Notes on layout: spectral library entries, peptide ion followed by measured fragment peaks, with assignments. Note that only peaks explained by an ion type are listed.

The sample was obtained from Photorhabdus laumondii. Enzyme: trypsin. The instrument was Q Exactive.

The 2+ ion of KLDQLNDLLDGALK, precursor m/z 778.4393
129.103/1000(y1-H2O) 388.256/529(y4) 1314.693/444(y12)
147.113/373(y1) 958.522/351(y9) 729.448/329(y7)
260.197/310(y2) 769.928/302(precursor-NH3^2) 1296.679/296(b12)
357.214/231(b3) 1071.606/228(y10) 503.282/220(y5)
1427.780/211(y13) 1168.621/208(b10) 1199.665/184(y11)
130.087/177(y1-NH3) 827.428/176(b7) 940.509/175(b8)
242.186/169(b2) 616.366/148(y6) 1409.764/116(b13)
844.481/113(y8) 769.436/102(precursor-H2O^2) 244.093/102(internal-DQ)
598.359/101(b5) 1053.590/91(b9) 1182.643/91(y11-NH3)
613.325/87(b11^2)
Confidence: 99%

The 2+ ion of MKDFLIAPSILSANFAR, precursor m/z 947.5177
1075.591/1000(y10) 1146.628/778(y11) 1259.714/415(y12)
376.187/221(internal-DFL) 635.322/199(b5) 748.407/170(b6)
375.170/155(b3) 1372.799/128(y13) 607.328/98(a5)
260.143/93(b2) 1634.896/91(y15) 263.103/90(internal-DF)
489.271/88(internal-DFLI) 522.238/78(b4) 720.413/71(a6)
504.285/65(internal-KDFL) 778.421/58(y7) 1519.867/54(y14)
665.337/47(y6) 175.119/45(y1) 494.243/41(a4)
261.162/39(internal-FL) 978.539/39(y9) 357.162/32(b3-H2O)
Confidence: 99%

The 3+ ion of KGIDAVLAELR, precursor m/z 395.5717
86.097/1000(imm(L/I)) 488.283/848(y4) 601.367/575(y5)
485.272/535(b5) 584.341/502(b6) 288.203/443(y2)
417.246/322(y3) 175.119/219(y1) 84.081/170(imm(K-NH3))
414.234/109(b4) 556.346/109(a6) 299.207/76(b3)
157.134/75(internal-LA-CO) 185.129/74(internal-LA) 697.427/74(b7)
271.177/65(y2-NH3) 471.257/60(y4-NH3) 467.259/55(b5-H2O)
357.177/54(internal-GIDA) 158.093/54(y1-NH3) 457.277/51(a5)
201.087/50(internal-AE) 301.186/44(y5^2) 566.330/43(b6-H2O)
286.140/43(internal-GID) 314.171/40(internal-LAE) 399.230/35(y3-H2O)
244.644/32(y4^2) 102.055/30(imm(E)) 173.092/30(internal-AE-CO)
400.218/25(y3-NH3)
Confidence: 99%

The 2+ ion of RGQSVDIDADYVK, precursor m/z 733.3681
1057.491/1000(b10) 136.076/737(imm(Y)) 147.113/598(y1)
1220.556/515(b11) 871.427/383(b8) 246.182/305(y2)
130.087/288(y1-NH3) 643.317/282(b6) 129.103/277(y1-H2O)
1319.625/275(b12) 409.245/252(y3) 595.309/199(y5)
724.859/169(precursor-NH3^2) 756.400/140(b7) 1291.627/133(y12-H2O)
302.097/89(internal-DAD) 724.360/81(precursor-H2O^2) 528.290/79(b5)
529.245/79(b10^2) 942.462/74(b9) 436.218/74(b8^2)
823.419/72(y7) 186.088/54(internal-GQ) 1040.470/53(b10-NH3)
471.738/48(b9^2) 1192.562/48(a11)
Confidence: 99%

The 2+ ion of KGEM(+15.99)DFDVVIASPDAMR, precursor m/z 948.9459
916.947/1000(precursor-CH4SO^2) 747.345/266(y7) 860.430/263(y8)
959.498/241(y9) 676.308/175(y6) 1058.566/175(y10)
377.196/168(y3) 589.277/129(y5) 1173.594/128(y11)
1320.662/115(y12) 940.439/111(precursor-NH3^2) 839.323/102(b7)
1037.461/81(b9) 577.229/77(b5) 939.940/77(precursor-H2O^2)
938.392/76(b8) 1435.688/66(y13) 775.324/65(b7-CH4SO)
1150.546/64(b10) 874.401/61(b8-CH4SO) 973.463/54(b9-CH4SO)
513.231/54(b5-CH4SO) 315.167/44(b3) 1086.545/40(b10-CH4SO)
1704.789/40(y16-CH4SO) 398.203/40(b4-CH4SO) 1221.586/38(b11)
1768.782/36(y16) 660.296/33(b6-CH4SO) 724.300/33(b6)
1308.614/32(b12) 1520.687/28(b14) 1518.732/26(y14-CH4SO)
572.252/25(y5-NH3) 1157.578/25(b11-CH4SO) 1582.719/24(y14)
Confidence: 99%